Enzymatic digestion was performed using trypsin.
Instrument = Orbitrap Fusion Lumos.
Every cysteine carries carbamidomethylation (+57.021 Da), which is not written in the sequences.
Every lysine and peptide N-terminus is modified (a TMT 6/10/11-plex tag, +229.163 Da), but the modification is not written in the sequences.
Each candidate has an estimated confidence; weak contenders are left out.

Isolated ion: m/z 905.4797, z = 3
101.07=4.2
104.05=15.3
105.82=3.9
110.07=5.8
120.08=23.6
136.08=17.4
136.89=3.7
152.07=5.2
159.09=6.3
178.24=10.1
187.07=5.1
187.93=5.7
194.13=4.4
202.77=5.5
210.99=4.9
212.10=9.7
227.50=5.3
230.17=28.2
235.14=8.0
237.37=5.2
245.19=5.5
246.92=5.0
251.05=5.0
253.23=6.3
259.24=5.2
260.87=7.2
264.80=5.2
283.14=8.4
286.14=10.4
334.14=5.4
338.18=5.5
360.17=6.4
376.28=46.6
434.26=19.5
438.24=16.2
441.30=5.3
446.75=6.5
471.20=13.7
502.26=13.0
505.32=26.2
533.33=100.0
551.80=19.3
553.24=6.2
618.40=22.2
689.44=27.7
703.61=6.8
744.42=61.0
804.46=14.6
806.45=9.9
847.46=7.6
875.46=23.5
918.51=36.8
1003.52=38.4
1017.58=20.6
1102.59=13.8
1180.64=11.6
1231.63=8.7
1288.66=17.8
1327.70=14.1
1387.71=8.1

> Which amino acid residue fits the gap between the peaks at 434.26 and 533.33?
Here the gap is 99.07, a match for valine (V) with its residue mass of 99.07.

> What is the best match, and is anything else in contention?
{"GFVPNMQVEGVFYVNDALEK": "almost certain"}

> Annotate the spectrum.
imm. Q (101.07); imm. M (104.05); imm. F (120.08); imm. Y (136.08); int(EG) (187.07); int(PN) (212.10); tag ion (230.17); int(VEG) (286.14); y1 (376.28); b2 (434.26); int(PNMQ) (471.20); y2 (505.32); b3 (533.33); y3 (618.40); y4 (689.44); b5 (744.42); y5 (804.46); y13-18^2+ (847.46); b6 (875.46); y6 (918.51); b7 (1003.52); y7 (1017.58); b8 (1102.59); y8 (1180.64); b9 (1231.63); b10 (1288.66); y9 (1327.70); b11 (1387.71)

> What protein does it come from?
RNA-splicing ligase RtcB homolog (RTCB, A0ABI7ZBM5), residues 25 to 44.

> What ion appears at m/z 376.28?
The signal at m/z 376.28 is annotated y1: the last residue (K), charge 1+.